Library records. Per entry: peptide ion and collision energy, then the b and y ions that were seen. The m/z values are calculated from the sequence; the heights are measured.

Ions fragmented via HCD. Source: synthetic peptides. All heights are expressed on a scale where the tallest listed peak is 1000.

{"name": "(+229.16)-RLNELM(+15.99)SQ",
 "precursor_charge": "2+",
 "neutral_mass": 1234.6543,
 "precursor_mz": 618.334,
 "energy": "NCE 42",
 "peak_mz": [147.076, 234.108, 371.724, 386.271, 428.266, 501.784, 742.441, 855.525],
 "relInt": [400, 350, 1000, 80, 470, 120, 390, 180],
 "ion": ["y1", "y2", "b4(2+)", "b1", "b5(2+)", "b6(2+)", "b4", "b5"]}

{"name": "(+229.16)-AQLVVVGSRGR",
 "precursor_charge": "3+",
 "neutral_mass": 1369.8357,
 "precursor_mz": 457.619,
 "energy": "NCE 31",
 "peak_mz": [175.119, 232.140, 238.140, 301.207, 316.185, 365.720, 415.254, 429.266, 471.796, 475.274, 532.295, 535.825, 542.350, 570.359, 598.869, 631.363, 641.418, 730.432, 740.487],
 "relInt": [200, 60, 50, 50, 230, 190, 90, 450, 50, 60, 390, 120, 1000, 100, 100, 350, 870, 200, 420],
 "ion": ["y1", "y2", "y4(2+)", "b1", "y6(2+)", "y7(2+)", "y8(2+)", "b2", "y9(2+)", "y4", "y5", "y10(2+)", "b3", "b9(2+)", "b10(2+)", "y6", "b4", "y7", "b5"]}

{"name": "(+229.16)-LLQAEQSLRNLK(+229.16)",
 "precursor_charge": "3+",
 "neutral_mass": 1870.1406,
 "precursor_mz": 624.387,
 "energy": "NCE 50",
 "peak_mz": [343.254, 376.276, 436.798, 456.338, 480.314, 489.360, 544.343, 584.397, 603.403, 644.383, 655.434, 784.477, 912.535, 959.620, 999.567, 1087.678, 1216.721, 1287.758],
 "relInt": [1000, 570, 10, 750, 20, 260, 30, 900, 270, 20, 450, 340, 130, 40, 60, 30, 30, 40],
 "ion": ["b1", "y1", "y5(2+)", "b2", "y6(2+)", "y2", "y7(2+)", "b3", "y3", "y9(2+)", "b4", "b5", "b6", "y6", "b7", "y7", "y8", "y9"]}